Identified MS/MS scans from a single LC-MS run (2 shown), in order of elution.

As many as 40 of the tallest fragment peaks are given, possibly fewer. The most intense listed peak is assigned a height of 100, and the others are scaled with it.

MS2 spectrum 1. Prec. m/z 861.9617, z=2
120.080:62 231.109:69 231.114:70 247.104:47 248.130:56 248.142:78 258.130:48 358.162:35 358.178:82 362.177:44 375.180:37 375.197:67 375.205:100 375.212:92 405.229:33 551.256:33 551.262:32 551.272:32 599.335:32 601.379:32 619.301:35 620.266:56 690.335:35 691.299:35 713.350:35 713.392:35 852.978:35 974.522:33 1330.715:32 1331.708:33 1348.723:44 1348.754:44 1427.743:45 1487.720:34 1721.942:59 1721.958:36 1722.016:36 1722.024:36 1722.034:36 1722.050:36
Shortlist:
1. QFVFDAVTDVIIKNN	strong
Peaks accounted for:
120.080 62 imm(F)
231.109 69 n/a
231.114 70 n/a
247.104 47 y2
248.130 56 n/a
248.142 78 a2
258.130 48 b2-H2O
358.162 35 n/a
358.178 82 b3-NH3
362.177 44 int. VFD
375.180 37 n/a
375.197 67 y3
375.205 100 b3
375.212 92 n/a
405.229 33 n/a
551.256 33 n/a
551.262 32 n/a
551.272 32 n/a
599.335 32 n/a
601.379 32 y5
619.301 35 b5-H2O
620.266 56 b5-NH3
690.335 35 b6-H2O
691.299 35 b6-NH3
713.350 35 n/a
713.392 35 n/a
852.978 35 prec-H2O²⁺
974.522 33 n/a
1330.715 32 b12-H2O
1331.708 33 b12-NH3
1348.723 44 b12
1348.754 44 n/a
1427.743 45 n/a
1487.720 34 n/a
1721.942 59 n/a
1721.958 36 n/a
1722.016 36 n/a
1722.024 36 n/a
1722.034 36 n/a
1722.050 36 n/a

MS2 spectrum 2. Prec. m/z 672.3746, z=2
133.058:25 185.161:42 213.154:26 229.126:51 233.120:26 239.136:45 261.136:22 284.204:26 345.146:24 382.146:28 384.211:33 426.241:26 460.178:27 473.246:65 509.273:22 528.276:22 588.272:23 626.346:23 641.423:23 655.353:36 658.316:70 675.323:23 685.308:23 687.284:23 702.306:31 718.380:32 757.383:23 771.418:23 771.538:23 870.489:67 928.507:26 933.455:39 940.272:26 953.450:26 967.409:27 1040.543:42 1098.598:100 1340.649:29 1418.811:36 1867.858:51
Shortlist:
1. IVAINDPFIDLN	strong
Peaks accounted for:
133.058 25 y1
185.161 42 a2
213.154 26 b2
229.126 51 y2-NH3
233.120 26 n/a
239.136 45 n/a
261.136 22 n/a
284.204 26 b3
345.146 24 n/a
382.146 28 n/a
384.211 33 n/a
426.241 26 n/a
460.178 27 n/a
473.246 65 int. DPFI
509.273 22 n/a
528.276 22 n/a
588.272 23 n/a
626.346 23 b6
641.423 23 n/a
655.353 36 n/a
658.316 70 n/a
675.323 23 n/a
685.308 23 n/a
687.284 23 n/a
702.306 31 n/a
718.380 32 y6
757.383 23 n/a
771.418 23 n/a
771.538 23 n/a
870.489 67 b8
928.507 26 n/a
933.455 39 n/a
940.272 26 n/a
953.450 26 n/a
967.409 27 n/a
1040.543 42 n/a
1098.598 100 b10
1340.649 29 n/a
1418.811 36 n/a
1867.858 51 n/a

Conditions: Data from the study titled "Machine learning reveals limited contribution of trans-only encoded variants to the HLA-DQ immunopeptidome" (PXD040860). In terms of species, the sample is from Homo sapiens. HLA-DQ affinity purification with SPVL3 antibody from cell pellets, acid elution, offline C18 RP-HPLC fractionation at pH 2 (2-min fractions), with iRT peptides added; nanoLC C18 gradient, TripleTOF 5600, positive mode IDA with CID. Experimental condition: run type: fraction series; strain: IHW09063; material: HLA-homozygous B lymphoblastoid cells; medium: RPMI with 15% fetal bovine serum and sodium pyruvate; extract: HLA-DQ-bound peptides (SPVL3 antibody affinity eluate); fraction: RP-HPLC fraction 25. The samples were not digested with a protease. Acquired on TripleTOF 5600.